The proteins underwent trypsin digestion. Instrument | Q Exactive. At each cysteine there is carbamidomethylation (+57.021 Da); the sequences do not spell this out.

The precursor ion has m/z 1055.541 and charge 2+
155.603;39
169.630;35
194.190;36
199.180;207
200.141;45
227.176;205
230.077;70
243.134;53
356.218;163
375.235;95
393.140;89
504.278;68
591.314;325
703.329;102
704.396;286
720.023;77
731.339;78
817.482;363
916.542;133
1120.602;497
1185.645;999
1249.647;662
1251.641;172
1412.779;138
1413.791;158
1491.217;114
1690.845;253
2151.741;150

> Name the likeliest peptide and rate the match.
1) LLEYDNIEGM[Oxidation]VLLSELSR (prob. 0.99)

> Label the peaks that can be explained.
1185.645	y11-CH4SO+
1249.647	y11+
1120.602	y10+
817.482	y7+
591.314	y5+
704.396	y6+
199.180	a2+
227.176	b2+
356.218	b3+
1413.791	y13-CH4SO+ isotope
1412.779	y13-CH4SO+
916.542	y8+
375.235	y3+
393.140	internal-YDN
230.077	internal-DN
504.278	y4+
243.134	internal-LE

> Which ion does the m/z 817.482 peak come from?
That peak, m/z 817.482, is y7+: the last 7 residues (LLSELSR), charge 1+.

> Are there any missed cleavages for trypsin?
No missed cleavages.